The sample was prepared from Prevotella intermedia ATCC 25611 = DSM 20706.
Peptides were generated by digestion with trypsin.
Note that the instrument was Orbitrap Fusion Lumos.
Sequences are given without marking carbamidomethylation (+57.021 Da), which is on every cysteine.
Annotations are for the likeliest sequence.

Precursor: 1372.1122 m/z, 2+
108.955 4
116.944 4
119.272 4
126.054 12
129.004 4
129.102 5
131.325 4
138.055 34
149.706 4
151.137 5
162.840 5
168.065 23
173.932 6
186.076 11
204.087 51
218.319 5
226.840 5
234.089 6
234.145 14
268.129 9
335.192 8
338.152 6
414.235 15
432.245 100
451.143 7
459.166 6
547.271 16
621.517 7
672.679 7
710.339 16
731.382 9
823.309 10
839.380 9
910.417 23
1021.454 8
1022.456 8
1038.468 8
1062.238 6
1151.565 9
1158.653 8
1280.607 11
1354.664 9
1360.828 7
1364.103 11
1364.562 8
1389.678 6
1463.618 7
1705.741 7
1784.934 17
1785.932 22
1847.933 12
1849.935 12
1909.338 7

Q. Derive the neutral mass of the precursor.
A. It is 2742.210 Da, since (m/z − 1.00728) × 2 gives that value.

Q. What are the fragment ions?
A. 129.102 (y(1)-H2O+), 234.089 (a(2)+), 234.145 (y(2)+), 335.192 (y(3)+), 414.235 (y(4)-H2O+), 432.245 (y(4)+), 547.271 (y(5)+), 710.339 (y(6)+), 823.309 (b(7)+), 839.380 (y(7)+), 910.417 (y(8)+), 1021.454 (y(9)-NH3+), 1022.456 (y(9)-NH3+ M+1), 1038.468 (y(9)+), 1151.565 (y(10)+), 1280.607 (y(11)+), 1364.562 (b(12)+), 1463.618 (b(13)+), 1705.741 (b(15)+)

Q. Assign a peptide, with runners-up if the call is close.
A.
1) CTGCTKDEQGNIVEIQAEYDPTSK (confidence 0.99)

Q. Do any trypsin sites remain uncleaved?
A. 1, on the C-terminal side of K6.

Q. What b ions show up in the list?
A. b7, b12, b13 and b15.